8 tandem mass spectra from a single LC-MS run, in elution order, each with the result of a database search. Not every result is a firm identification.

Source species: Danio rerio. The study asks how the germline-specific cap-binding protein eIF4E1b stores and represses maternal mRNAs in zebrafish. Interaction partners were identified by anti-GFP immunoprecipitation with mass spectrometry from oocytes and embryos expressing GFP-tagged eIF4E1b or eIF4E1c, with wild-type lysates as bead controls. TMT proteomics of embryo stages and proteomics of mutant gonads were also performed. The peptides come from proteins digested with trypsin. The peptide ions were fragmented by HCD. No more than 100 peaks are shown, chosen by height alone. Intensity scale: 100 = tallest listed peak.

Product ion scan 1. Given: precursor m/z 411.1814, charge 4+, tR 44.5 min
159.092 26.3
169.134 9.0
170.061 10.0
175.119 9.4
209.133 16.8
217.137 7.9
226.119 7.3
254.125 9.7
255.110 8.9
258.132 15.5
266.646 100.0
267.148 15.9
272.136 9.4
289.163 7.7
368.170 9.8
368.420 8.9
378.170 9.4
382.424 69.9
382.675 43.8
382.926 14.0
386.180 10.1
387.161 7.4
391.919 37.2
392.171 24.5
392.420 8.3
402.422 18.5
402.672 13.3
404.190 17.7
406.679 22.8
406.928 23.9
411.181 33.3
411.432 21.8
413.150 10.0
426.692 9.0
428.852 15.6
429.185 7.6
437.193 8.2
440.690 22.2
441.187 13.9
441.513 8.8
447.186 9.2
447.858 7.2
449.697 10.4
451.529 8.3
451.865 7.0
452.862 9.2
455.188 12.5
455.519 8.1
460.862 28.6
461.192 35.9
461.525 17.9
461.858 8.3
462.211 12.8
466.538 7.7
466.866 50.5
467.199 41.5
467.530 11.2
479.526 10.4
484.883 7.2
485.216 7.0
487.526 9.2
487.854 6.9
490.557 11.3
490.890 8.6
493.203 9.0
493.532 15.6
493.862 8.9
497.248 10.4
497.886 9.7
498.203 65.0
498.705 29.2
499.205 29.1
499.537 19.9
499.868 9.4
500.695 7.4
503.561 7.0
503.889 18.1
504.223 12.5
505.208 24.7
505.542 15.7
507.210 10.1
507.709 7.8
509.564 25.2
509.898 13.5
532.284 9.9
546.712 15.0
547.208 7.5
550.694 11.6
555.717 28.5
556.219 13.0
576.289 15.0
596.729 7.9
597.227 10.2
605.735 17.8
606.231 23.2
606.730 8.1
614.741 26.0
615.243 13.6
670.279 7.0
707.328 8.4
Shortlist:
1. DGIKPMWEDDRNK and a calcium ion in place of two protons (+37.947 Da), position not fixed by the fragments (probable)
Protein match: Eukaryotic translation initiation factor 4E family member 1c isoform X1 (eif4e1c, A0AC58H109)
Position in protein: 109-121
What each peak is: 159.092 is imm. W, 209.133 is y3^2, 258.132 is y4-NH3^2, 266.646 is y4^2, 267.148 is y4^2 iso1, 368.170 is y11^4, 368.420 is y11^4 iso1, 382.424 is y12^4, 382.675 is y12^4 iso1, 382.926 is y12^4 iso2, 386.180 is internal DRN, 387.161 is internal DDR, 406.679 is prec-H2O^4, 406.928 is prec-NH3^4, 411.181 is prec^4, 411.432 is prec^4 iso1, 452.862 is y10^3, 461.192 is b11^3, 461.525 is b11^3 iso1, 461.858 is b11^3 iso2, 490.557 is y11^3, 490.890 is y11^3 iso1, 498.203 is b8^2, 498.705 is b8^2 iso1, 499.205 is b8^2 iso2, 500.695 is y7^2, 509.564 is y12^3, 509.898 is y12^3 iso1, 532.284 is y4, 546.712 is b9-H2O^2, 555.717 is b9^2, 556.219 is b9^2 iso1, 605.735 is y9-H2O^2, 606.231 is y9-NH3^2, 606.730 is y9-NH3^2 iso1, 614.741 is y9^2, 615.243 is y9^2 iso1, 670.279 is y10-NH3^2

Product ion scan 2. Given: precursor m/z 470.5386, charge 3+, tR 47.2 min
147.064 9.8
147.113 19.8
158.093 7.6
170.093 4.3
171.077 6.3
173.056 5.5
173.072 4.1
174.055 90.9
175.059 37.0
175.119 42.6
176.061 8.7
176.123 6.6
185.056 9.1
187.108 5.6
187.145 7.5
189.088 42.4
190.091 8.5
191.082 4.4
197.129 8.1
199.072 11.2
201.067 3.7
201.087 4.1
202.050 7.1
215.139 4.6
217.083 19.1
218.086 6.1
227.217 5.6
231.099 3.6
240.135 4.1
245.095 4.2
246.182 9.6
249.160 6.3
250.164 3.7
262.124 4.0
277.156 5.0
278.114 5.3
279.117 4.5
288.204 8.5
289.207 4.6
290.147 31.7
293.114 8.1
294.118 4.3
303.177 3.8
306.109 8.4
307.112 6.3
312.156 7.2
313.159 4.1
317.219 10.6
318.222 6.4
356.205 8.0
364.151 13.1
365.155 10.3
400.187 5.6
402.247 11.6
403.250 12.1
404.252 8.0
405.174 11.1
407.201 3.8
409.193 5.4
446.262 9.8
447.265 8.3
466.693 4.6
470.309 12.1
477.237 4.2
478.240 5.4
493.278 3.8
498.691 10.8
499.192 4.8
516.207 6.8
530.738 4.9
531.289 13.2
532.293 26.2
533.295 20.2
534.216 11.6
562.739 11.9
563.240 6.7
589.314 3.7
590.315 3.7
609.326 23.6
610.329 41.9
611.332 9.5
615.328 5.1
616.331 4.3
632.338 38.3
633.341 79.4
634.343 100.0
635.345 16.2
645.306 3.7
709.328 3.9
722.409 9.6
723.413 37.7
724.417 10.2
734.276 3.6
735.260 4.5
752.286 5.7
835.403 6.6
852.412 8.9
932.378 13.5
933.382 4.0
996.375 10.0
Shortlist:
1. DGIKPM(ox)W(diox)EDDR (probable)
Matched intensity: 17%
Cleavages seen: 8 of 10
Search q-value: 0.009
Protein match: Eukaryotic translation initiation factor 4E family member 1c isoform X1 (eif4e1c, A0AC58H109)
Position in protein: 109-119
What each peak is: 158.093 is y1-NH3, 173.056 is b2, 175.119 is y1, 176.123 is y1 iso1, 290.147 is y2, 405.174 is y3, 466.693 is y7-CH4SO^2, 493.278 is b5-H2O, 498.691 is y7^2, 499.192 is y7^2 iso1, 516.207 is y4-H2O, 530.738 is y8-CH4SO^2, 534.216 is y4, 562.739 is y8^2, 563.240 is y8^2 iso1, 734.276 is y5-H2O, 735.260 is y5-NH3, 752.286 is y5, 932.378 is y7-CH4SO, 933.382 is y7-CH4SO iso1, 996.375 is y7

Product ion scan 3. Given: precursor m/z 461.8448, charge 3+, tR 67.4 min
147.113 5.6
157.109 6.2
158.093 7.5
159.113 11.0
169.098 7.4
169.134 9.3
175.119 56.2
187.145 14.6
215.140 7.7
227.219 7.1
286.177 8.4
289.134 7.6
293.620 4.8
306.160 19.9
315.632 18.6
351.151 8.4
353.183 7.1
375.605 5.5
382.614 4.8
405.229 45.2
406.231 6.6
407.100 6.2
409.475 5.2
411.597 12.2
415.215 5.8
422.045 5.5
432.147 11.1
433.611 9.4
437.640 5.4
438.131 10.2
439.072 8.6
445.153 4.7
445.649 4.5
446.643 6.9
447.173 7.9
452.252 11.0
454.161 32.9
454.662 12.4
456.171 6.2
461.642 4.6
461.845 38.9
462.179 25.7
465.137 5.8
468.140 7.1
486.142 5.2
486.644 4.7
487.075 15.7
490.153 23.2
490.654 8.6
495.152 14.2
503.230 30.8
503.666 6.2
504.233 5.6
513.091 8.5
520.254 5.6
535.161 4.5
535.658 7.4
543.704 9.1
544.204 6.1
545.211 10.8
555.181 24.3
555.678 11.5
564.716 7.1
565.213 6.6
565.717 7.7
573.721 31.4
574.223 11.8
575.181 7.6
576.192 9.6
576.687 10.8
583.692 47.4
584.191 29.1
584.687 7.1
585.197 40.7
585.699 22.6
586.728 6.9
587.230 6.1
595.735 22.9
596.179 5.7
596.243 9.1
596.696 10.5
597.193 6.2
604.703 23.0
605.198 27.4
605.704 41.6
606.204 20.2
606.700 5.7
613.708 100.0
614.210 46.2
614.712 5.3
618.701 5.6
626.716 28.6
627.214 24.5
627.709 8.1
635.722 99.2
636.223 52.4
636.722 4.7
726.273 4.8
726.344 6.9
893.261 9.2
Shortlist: unassigned

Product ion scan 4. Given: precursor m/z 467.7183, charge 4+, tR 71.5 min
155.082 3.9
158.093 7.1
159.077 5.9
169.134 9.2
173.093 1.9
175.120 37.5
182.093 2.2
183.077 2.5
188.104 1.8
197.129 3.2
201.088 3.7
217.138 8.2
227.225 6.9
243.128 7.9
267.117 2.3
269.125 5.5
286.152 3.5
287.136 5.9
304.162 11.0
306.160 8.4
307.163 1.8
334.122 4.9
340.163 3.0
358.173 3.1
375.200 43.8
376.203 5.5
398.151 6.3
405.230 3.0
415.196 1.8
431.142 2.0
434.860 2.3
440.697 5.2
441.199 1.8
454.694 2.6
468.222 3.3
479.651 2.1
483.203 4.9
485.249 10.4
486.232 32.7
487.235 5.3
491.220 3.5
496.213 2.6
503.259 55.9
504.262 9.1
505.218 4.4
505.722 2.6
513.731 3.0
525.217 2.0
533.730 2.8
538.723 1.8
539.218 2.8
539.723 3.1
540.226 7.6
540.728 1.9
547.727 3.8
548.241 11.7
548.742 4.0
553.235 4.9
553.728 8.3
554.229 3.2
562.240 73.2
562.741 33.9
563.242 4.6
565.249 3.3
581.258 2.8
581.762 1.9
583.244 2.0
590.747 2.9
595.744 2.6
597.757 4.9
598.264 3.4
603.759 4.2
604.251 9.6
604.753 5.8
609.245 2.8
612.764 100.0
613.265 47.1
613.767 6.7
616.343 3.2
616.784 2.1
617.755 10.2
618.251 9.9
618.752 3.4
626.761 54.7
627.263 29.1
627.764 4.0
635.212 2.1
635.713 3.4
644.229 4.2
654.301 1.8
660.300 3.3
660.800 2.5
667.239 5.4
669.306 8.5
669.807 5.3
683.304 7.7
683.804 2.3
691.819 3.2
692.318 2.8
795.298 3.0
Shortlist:
1. SAQQVDQLTNELQAER, carrying a calcium ion in place of two protons (+37.947 Da) at an undetermined site (probable)
Protein match: Myosin-11a isoform X1 (myh11a, A0A8M9QFE6)
Position in protein: 1769-1784
What each peak is: 158.093 is y1-NH3, 159.077 is b2, 175.120 is y1, 188.104 is y3^2, 243.128 is y4-H2O^2, 269.125 is b3-H2O, 286.152 is y2-H2O, 287.136 is b3, 304.162 is y2, 358.173 is y3-NH3, 375.200 is y3, 376.203 is y3 iso1, 415.196 is b4, 485.249 is y4-H2O, 486.232 is y4-NH3, 487.235 is y4-NH3 iso1, 503.259 is y4, 504.262 is y4 iso1, 616.343 is y5, 667.239 is b6, 795.298 is b7

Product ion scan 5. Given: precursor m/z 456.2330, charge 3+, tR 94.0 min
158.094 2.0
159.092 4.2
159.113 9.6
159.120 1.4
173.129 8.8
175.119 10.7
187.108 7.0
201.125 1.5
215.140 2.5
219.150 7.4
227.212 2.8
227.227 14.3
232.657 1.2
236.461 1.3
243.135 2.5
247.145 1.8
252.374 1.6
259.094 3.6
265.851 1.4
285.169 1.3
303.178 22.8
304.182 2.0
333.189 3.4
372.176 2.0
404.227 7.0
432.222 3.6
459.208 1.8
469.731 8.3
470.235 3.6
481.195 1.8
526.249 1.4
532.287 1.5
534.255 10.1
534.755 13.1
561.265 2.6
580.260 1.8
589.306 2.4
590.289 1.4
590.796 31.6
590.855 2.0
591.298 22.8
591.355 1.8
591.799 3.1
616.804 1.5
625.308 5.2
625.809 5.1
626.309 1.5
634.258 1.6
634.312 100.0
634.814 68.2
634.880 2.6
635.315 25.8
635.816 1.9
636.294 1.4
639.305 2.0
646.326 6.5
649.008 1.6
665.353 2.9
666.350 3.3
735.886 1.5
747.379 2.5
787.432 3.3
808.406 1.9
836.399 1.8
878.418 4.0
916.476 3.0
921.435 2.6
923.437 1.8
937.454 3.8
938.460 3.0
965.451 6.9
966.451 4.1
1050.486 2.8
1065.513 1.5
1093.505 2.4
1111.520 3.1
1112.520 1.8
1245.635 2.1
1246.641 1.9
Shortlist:
1. VSIEEILEEQR, carrying a sodium ion in place of a proton (+21.982 Da) at an undetermined site (probable)
Protein match: U6 snRNA-associated Sm-like protein LSm1 (lsm1, Q6DBW5)
Position in protein: 90-100
What each peak is: 158.094 is y1-NH3, 159.113 is a2, 173.129 is internal SI-CO, 175.119 is y1, 187.108 is b2, 201.125 is internal SI, 215.140 is internal IE-CO, 243.135 is internal IE, 259.094 is internal EE, 285.169 is y2-H2O, 303.178 is y2, 304.182 is y2 iso1, 372.176 is internal LEE, 432.222 is y3, 469.731 is y7^2, 470.235 is y7^2 iso1, 481.195 is internal SIEE(na), 534.255 is y8^2, 534.755 is y8^2 iso1, 561.265 is y4, 580.260 is b5, 590.796 is y9^2, 591.298 is y9^2 iso1, 591.799 is y9^2 iso2, 625.308 is y10-H2O^2, 625.809 is y10-H2O^2 iso1, 626.309 is y10-H2O^2 iso2, 634.312 is y10^2, 634.814 is y10^2 iso1, 635.315 is y10^2 iso2, 635.816 is y10^2 iso3, 787.432 is y6, 921.435 is y7-NH3

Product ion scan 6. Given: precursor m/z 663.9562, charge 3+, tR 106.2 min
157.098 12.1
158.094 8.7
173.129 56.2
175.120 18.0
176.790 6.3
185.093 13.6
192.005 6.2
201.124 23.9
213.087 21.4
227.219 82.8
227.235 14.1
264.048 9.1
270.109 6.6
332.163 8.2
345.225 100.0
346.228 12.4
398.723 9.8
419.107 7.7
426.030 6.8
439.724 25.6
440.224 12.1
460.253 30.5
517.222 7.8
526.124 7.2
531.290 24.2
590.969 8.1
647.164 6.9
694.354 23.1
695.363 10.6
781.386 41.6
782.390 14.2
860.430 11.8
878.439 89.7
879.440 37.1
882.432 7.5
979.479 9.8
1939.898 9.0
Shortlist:
1. SLMNC[+45.9877]GPDFTPSYAN[+0.9840]LGR (probable)
Protein match: Eukaryotic translation initiation factor 4 gamma 1a isoform X1 (eif4g1a, A0A8M3B020)
Position in protein: 690-707
What each peak is: 157.098 is internal PS-CO, 158.094 is y1-NH3, 173.129 is a2, 175.120 is y1, 185.093 is internal PS, 201.124 is b2, 213.087 is internal PD, 264.048 is internal NC[+45.9877], 270.109 is internal GPD, 332.163 is b3, 345.225 is y3, 346.228 is y3 iso1, 419.107 is internal C[+45.9877]GPD, 439.724 is y8^2, 440.224 is y8^2 iso1, 460.253 is y4, 531.290 is y5, 694.354 is y6, 695.363 is y6 iso1, 781.386 is y7, 782.390 is y7 iso1, 860.430 is y8-H2O, 878.439 is y8, 879.440 is y8 iso1, 979.479 is y9

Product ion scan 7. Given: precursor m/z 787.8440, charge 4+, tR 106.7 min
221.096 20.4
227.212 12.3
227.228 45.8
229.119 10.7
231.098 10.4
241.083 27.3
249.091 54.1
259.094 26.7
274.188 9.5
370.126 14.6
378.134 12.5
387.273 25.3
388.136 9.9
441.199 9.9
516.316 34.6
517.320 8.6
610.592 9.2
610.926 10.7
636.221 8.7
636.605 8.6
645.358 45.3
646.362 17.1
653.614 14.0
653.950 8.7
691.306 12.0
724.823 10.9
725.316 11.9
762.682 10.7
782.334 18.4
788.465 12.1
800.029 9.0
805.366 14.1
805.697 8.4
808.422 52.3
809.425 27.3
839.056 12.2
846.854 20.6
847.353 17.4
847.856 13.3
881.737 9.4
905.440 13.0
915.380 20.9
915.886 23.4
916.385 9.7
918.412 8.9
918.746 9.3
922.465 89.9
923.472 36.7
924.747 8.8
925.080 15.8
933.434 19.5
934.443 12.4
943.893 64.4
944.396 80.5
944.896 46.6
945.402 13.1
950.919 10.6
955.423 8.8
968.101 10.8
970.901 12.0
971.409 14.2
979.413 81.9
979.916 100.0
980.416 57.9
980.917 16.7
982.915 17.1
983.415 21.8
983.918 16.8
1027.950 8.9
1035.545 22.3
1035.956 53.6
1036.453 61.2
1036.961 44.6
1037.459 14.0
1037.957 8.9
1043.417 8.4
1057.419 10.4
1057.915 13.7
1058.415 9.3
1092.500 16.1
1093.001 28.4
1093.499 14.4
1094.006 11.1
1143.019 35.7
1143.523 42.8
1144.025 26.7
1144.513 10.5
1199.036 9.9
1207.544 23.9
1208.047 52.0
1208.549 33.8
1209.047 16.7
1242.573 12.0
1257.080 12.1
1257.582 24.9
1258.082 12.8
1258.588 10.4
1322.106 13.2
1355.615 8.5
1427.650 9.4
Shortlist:
1. M(ox)TEEEVETLLAGHEDANGC(mmts)INYEELVR and a sodium ion in place of a proton (+21.982 Da), position not fixed by the fragments (uncertain)
What each peak is: 221.096 is a2, 229.119 is internal EV, 231.098 is internal TE, 241.083 is internal EE-H2O, 249.091 is b2, 259.094 is internal EE, 274.188 is y2, 370.126 is internal EEE-H2O, 378.134 is b3, 387.273 is y3, 388.136 is internal EEE, 516.316 is y4, 517.320 is y4 iso1, 610.592 is y15^3, 610.926 is y15^3 iso1, 636.221 is b5, 645.358 is y5, 646.362 is y5 iso1, 782.334 is y13^2, 805.366 is y21^3, 805.697 is y21^3 iso1, 808.422 is y6, 809.425 is y6 iso1, 846.854 is y14^2, 847.353 is y14^2 iso1, 847.856 is y14^2 iso2, 905.440 is y7-NH3, 915.380 is y15^2, 915.886 is y15^2 iso1, 916.385 is y15^2 iso2, 922.465 is y7, 923.472 is y7 iso1, 943.893 is y16^2, 944.396 is y16^2 iso1, 944.896 is y16^2 iso2, 945.402 is y16^2 iso3, 970.901 is y17-NH3^2, 971.409 is y17-NH3^2 iso1, 979.413 is y17^2, 979.916 is y17^2 iso1, 980.416 is y17^2 iso2, 980.917 is y17^2 iso3, 982.915 is b18^2, 983.415 is b18^2 iso1, 983.918 is b18^2 iso2, 1035.545 is y8, 1035.956 is y18^2, 1036.453 is y18^2 iso1, 1036.961 is y18^2 iso2, 1037.459 is y18^2 iso3, 1057.419 is b19^2, 1057.915 is b19^2 iso1, 1058.415 is b19^2 iso2, 1092.500 is y19^2, 1093.001 is y19^2 iso1, 1093.499 is y19^2 iso2, 1094.006 is y19^2 iso3, 1143.019 is y20^2, 1143.523 is y20^2 iso1, 1144.025 is y20^2 iso2, 1199.036 is y21-NH3^2, 1207.544 is y21^2, 1208.047 is y21^2 iso1, 1208.549 is y21^2 iso2, 1209.047 is y21^2 iso3, 1257.080 is y22^2, 1257.582 is y22^2 iso1, 1258.082 is y22^2 iso2, 1258.588 is y22^2 iso3, 1355.615 is y11

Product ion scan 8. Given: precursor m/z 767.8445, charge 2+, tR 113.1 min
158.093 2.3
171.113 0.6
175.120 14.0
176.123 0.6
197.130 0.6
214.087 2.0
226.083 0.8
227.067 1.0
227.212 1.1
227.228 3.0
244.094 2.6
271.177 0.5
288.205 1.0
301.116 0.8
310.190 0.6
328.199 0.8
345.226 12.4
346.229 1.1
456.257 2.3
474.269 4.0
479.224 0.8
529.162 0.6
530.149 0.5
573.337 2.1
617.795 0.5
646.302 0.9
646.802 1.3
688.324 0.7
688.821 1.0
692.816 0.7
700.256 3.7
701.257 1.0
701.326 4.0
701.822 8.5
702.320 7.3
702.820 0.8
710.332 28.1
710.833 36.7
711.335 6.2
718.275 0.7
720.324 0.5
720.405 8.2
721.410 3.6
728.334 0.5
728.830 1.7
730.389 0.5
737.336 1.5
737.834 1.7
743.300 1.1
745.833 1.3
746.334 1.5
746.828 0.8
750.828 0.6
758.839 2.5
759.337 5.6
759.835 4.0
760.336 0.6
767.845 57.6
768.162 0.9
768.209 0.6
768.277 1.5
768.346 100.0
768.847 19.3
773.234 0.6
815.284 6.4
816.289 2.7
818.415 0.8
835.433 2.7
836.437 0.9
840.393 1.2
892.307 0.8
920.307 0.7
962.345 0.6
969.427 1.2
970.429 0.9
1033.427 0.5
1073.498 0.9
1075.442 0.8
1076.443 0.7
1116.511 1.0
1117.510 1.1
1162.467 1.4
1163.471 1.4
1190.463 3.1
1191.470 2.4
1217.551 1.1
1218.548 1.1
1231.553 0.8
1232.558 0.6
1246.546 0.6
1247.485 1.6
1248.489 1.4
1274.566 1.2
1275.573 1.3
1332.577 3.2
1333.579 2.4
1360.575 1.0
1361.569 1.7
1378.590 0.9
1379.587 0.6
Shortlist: no peptide assigned